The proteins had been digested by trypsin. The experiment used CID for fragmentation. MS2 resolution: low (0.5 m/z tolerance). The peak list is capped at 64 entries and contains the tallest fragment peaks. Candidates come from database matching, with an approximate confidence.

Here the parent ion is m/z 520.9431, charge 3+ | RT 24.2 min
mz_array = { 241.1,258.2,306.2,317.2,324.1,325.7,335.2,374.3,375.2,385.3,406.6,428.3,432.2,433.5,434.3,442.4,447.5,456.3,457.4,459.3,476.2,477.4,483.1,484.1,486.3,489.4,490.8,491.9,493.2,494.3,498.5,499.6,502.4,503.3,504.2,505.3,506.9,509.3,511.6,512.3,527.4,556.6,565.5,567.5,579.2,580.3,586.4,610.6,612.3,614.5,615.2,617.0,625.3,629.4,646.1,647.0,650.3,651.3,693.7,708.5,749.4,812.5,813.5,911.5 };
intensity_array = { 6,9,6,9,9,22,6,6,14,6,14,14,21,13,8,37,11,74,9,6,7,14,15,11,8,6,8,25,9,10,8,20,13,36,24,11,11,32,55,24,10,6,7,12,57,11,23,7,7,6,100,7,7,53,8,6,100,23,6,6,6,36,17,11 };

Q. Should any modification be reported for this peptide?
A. Yep: oxidation on M12.

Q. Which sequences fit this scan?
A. KTVVVGGGNVAM(ox)DAAR
Posterior probability: 99%
Competing matches: -

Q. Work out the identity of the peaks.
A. 317.2 = y3, 432.2 = y4, 579.2 = y5, 650.3 = y6, 325.7 = y6^2, 749.4 = y7, 375.2 = y7^2, 489.4 = y10^2, 567.5 = y12^2, 617.0 = y13^2, 428.3 = b4, 527.4 = b5, 812.5 = b9, 911.5 = b10, 456.3 = b10^2, 491.9 = b11^2, 565.5 = b12^2, 509.3 = b5-18, 580.3 = y5 M+1, 651.3 = y6 M+1, 813.5 = b9 M+1